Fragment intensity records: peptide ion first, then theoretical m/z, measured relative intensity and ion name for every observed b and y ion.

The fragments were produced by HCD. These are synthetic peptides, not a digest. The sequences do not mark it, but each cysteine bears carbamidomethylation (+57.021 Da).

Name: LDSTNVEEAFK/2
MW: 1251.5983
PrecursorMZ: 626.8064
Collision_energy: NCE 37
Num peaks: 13
147.113 45 y1+
229.118 100 b2+
294.181 51 y2+
316.150 12 b3+
365.218 53 y3+
494.261 47 y4+
531.241 10 b5+
623.304 65 y5+
722.372 34 y6+
836.415 37 y7+
937.463 19 y8+
1024.495 35 y9+
1139.521 24 y10+

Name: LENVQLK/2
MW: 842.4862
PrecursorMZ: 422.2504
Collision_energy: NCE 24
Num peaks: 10
147.113 32 y1+
243.134 39 b2+
244.166 32 y4++
260.197 11 y2+
357.177 4 b3+
388.255 7 y3+
456.245 3 b4+
487.324 10 y4+
601.367 100 y5+
730.409 54 y6+

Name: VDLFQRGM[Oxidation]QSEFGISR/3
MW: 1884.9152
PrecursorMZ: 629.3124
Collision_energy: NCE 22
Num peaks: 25
175.119 5 y1+
215.103 41 b2+
290.166 6 y5++
328.187 25 b3+
380.211 5 b6++
432.257 24 y4+
475.255 4 b4+
482.239 19 b8++
546.269 14 b9++
564.261 11 y10++
579.325 40 y5+
589.785 12 b10++
603.314 11 b5+
642.312 26 y11++
654.306 22 b11++
706.341 59 y12++
708.367 22 y6+
727.840 7 b12++
759.415 14 b6+
779.875 100 y13++
795.400 19 y7+
836.417 95 y14++
856.409 9 b15++
893.931 66 y15++
923.458 8 y8+

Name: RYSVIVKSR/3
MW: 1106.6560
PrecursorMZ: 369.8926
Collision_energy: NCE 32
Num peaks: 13
175.119 37 y1+
195.627 2 y3++
245.161 4 y4++
262.151 32 y2+
301.703 2 y5++
320.172 11 b2+
390.246 86 y3+
407.204 54 b3+
489.314 98 y4+
506.272 100 b4+
602.398 22 y5+
619.356 32 b5+
718.425 2 b6+

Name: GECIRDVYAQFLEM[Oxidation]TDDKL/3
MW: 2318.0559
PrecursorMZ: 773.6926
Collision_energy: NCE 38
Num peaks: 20
132.102 6 y1+
187.071 25 b2+
260.197 41 y2+
347.102 22 b3+
375.224 36 y3+
415.695 8 b7++
460.186 15 b4+
490.251 25 y4+
497.227 7 b8++
591.298 33 y5+
731.314 100 b6+
738.334 26 y6+
830.383 89 b7+
867.376 29 y7+
980.461 26 y8+
993.446 87 b8+
1064.483 74 b9+
1127.529 6 y9+
1192.542 83 b10+
1339.610 8 b11+

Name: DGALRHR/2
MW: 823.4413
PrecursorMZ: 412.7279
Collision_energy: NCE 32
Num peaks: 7
173.056 13 b2+
175.119 65 y1+
244.093 9 b3+
312.178 16 y2+
355.214 100 y6++
513.278 13 b5+
650.337 12 b6+

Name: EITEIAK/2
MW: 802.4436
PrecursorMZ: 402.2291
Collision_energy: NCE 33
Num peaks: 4
147.113 100 y1+
218.150 24 y2+
460.277 38 y4+
561.324 59 y5+

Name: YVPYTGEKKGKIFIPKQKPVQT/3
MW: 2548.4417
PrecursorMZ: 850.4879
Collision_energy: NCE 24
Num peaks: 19
120.066 2 y1+
248.124 6 y2+
263.139 24 b2+
444.245 5 y4+
463.277 11 y8++
519.819 4 y9++
682.882 5 b12++
742.453 4 y13++
806.501 8 y14++
812.958 23 b14++
925.532 41 b16++
925.547 41 y8+
963.580 10 y17++
1014.104 7 y18++
1053.609 7 b18++
1095.636 6 y19++
1144.162 100 y20++
1151.670 3 b20++
1185.699 5 y10+

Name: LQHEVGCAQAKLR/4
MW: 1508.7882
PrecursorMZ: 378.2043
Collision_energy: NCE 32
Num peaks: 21
175.119 63 y1+
244.171 16 y4++
254.629 6 b4++
282.825 7 y7+++
288.203 33 y2+
343.719 23 y6++
377.869 11 y10+++
379.209 14 b3+
416.298 30 y3+
423.556 24 y11+++
423.734 29 y7++
448.208 20 b8++
452.245 100 y8++
466.242 10 y12+++
487.335 82 y4+
501.779 35 y9++
508.251 16 b4+
566.301 22 y10++
615.394 50 y5+
686.431 47 y6+
903.483 17 y8+

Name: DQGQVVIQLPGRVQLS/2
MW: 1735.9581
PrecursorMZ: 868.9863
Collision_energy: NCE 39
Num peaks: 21
106.050 3 y1+
219.134 2 y2+
244.093 83 b2+
301.114 31 b3+
347.193 1 y3+
429.173 39 b4+
528.241 27 b5+
602.362 4 y5+
627.310 8 b6+
659.383 5 y6+
740.394 4 b7+
747.444 2 y14++
756.436 100 y7+
868.452 2 b8+
869.520 34 y8+
981.536 2 b9+
997.579 36 y9+
1110.663 49 y10+
1209.731 39 y11+
1291.712 1 b12+
1308.800 11 y12+

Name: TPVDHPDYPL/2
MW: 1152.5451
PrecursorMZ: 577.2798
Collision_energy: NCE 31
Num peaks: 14
132.102 16 y1+
199.108 5 b2+
229.155 100 y2+
381.674 16 b7++
392.218 5 y3+
413.203 4 b4+
463.206 8 b8++
526.756 3 y9++
550.262 12 b5+
604.298 5 y5+
762.342 19 b7+
925.405 38 b8+
955.452 4 y8+
1052.505 5 y9+

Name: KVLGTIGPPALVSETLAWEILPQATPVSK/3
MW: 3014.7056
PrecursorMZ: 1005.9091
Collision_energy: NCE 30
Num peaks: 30
147.113 4 y1+
228.171 2 b2+
234.145 14 y2+
414.235 5 y8++
430.266 61 y4+
499.324 5 b5+
524.332 5 b11++
531.314 13 y5+
573.866 6 b12++
602.351 9 y6+
612.408 13 b6+
669.429 5 b7+
730.409 5 y7+
732.427 8 b15++
766.482 3 b8+
788.969 3 b16++
824.488 5 b17++
827.462 100 y8+
827.464 100 y15++
934.572 10 b10+
940.546 23 y9+
982.049 3 b19++
1047.656 15 b11+
1053.630 21 y10+
1146.724 17 b12+
1182.673 14 y11+
1368.752 15 y12+
1439.789 9 y13+
1576.931 3 b16+
1647.968 7 b17+

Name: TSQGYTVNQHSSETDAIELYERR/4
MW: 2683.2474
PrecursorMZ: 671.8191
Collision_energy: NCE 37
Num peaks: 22
166.114 41 y2++
175.119 54 y1+
189.087 36 b2+
331.220 26 y2+
368.709 16 y5++
525.291 41 y8++
569.276 19 y14+++
633.328 21 y10++
649.977 20 y16+++
683.000 12 y17+++
716.682 14 y18+++
736.410 11 y5+
741.365 49 y12++
784.881 93 y13++
853.411 100 y14++
865.453 12 y6+
917.440 17 y15++
974.461 56 y16++
1023.996 18 y17++
1049.574 15 y8+
1074.519 27 y18++
1156.051 9 y19++

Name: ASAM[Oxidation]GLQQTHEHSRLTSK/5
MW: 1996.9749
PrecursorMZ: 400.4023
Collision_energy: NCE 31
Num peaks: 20
147.113 100 y1+
159.076 70 b2+
230.114 21 b3+
234.145 39 y2+
335.193 9 y3+
346.208 9 y6++
365.528 44 y9+++
377.149 32 b4+
399.211 35 y10+++
414.738 65 y7++
434.170 70 b5+
541.285 10 y14+++
547.789 93 y9++
598.313 84 y10++
662.342 25 y11++
691.410 63 y6+
726.371 27 y12++
811.424 26 y14++
828.469 56 y7+
957.511 42 y8+